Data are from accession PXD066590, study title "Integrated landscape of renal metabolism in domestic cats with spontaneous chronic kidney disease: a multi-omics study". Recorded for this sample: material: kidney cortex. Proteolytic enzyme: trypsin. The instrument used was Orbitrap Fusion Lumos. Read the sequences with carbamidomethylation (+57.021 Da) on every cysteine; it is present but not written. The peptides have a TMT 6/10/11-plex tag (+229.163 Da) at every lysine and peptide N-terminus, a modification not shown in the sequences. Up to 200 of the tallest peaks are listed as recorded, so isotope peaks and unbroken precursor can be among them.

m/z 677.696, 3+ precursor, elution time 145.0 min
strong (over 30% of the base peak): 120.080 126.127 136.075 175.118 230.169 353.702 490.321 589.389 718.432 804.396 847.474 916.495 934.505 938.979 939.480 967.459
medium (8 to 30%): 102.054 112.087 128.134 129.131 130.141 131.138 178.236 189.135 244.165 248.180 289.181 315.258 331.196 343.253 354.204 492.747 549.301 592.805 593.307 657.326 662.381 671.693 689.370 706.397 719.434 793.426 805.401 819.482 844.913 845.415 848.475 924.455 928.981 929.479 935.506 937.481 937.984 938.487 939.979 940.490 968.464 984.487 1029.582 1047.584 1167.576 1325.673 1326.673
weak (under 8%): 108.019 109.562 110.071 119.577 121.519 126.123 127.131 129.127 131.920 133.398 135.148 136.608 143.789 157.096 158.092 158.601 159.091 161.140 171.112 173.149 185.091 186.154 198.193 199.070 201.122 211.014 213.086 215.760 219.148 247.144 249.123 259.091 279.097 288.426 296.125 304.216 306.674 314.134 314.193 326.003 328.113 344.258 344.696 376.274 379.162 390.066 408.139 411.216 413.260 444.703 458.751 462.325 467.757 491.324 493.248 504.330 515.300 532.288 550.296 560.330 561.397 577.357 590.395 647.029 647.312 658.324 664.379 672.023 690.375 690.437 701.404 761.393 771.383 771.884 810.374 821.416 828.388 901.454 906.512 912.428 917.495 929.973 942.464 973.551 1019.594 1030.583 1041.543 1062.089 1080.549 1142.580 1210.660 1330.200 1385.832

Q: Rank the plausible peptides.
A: LFVEESIYDEFVRR
Certainty: near certain

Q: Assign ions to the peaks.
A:
- 175.118: y(1)
- 577.357: y(4)
- 289.181: y(4)^2
- 706.397: y(5)
- 353.702: y(5)^2
- 821.416: y(6)
- 411.216: y(6)^2
- 984.487: y(7)
- 492.747: y(7)^2
- 592.805: y(9)^2
- 657.326: y(10)^2
- 771.383: y(12)^2
- 844.913: y(13)^2
- 343.253: b(1)
- 490.321: b(2)
- 589.389: b(3)
- 718.432: b(4)
- 847.474: b(5)
- 934.505: b(6)
- 1047.584: b(7)
- 1210.660: b(8)
- 1325.673: b(9)
- 928.981: b(13)^2
- 158.092: y(1)-NH3
- 314.193: y(2)-NH3
- 413.260: y(3)-NH3
- 560.330: y(4)-NH3
- 689.370: y(5)-NH3
- 344.696: y(5)-H2O^2
- 804.396: y(6)-NH3
- 967.459: y(7)-NH3
- 1080.549: y(8)-NH3
- 1167.576: y(9)-NH3
- 916.495: b(6)-H2O
- 1029.582: b(7)-H2O
- 315.258: a(1)
- 462.325: a(2)
- 561.397: a(3)
- 690.437: a(4)
- 819.482: a(5)
- 906.512: a(6)
- 1019.594: a(7)
- 671.693: precursor-H2O^3
- 201.122: int SI
- 219.148: int FV-CO
- 247.144: int FV
- 259.091: int EE
- 279.097: int YD
- 408.139: int YDE
- 532.288: int EFVR
- 102.054: imm. E
- 112.087: imm. R-NH3
- 120.080: imm. F
- 136.075: imm. Y
- 230.169: intact tag
- 126.123: reporter
- 126.127: reporter
- 127.131: reporter
- 128.134: reporter
- 129.127: reporter
- 129.131: reporter
- 130.141: reporter
- 131.138: reporter
- 344.258: b(1) M+1
- 354.204: y(5)^2 M+1
- 491.324: b(2) M+1
- 493.248: y(7)^2 M+1
- 590.395: b(3) M+1
- 593.307: y(9)^2 M+1
- 672.023: precursor-H2O^3 M+1
- 690.375: y(5)-NH3 M+1
- 719.434: b(4) M+1
- 771.884: y(12)^2 M+1
- 805.401: y(6)-NH3 M+1
- 845.415: y(13)^2 M+1
- 848.475: b(5) M+1
- 917.495: b(6)-H2O M+1
- 929.479: b(13)^2 M+1
- 929.973: b(13)^2 M+2
- 935.506: b(6) M+1
- 968.464: y(7)-NH3 M+1
- 1030.583: b(7)-H2O M+1
- 1326.673: b(9) M+1

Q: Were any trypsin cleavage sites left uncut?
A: Missed cleavages: 1; C-terminal to R13.